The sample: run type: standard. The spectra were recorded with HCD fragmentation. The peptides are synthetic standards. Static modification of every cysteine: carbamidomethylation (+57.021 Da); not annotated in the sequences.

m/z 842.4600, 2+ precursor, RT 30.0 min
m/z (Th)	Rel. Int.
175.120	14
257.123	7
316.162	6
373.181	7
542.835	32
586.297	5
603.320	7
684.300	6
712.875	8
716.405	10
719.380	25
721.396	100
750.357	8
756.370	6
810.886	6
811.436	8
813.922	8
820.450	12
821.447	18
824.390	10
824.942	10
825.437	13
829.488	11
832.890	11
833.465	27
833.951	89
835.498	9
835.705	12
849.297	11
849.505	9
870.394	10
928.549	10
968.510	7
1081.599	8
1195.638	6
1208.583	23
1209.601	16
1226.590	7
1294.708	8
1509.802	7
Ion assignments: 175.12 y1, 316.16 y3-NH3, 373.18 y4-NH3, 542.84 y10^2+, 586.30 y6-NH3, 603.32 y6, 716.41 y7, 721.40 y13^2+, 829.49 y8, 833.95 precursor-NH3^2+, 928.55 y9, 968.51 b8, 1081.60 b9, 1195.64 b10, 1294.71 b11, 1509.80 b14
Putative peptide: IENNERVILNVGGTR
Est. probability: 0.99
Other possibilities: none
Modifications: none
Chemical formula: C70H122N24O24
Calculated mass: 1682.9064 Da
Share of listed intensity explained: 54%
Residues whose order the peaks leave open: I1-E2, N3-E5, G12-T14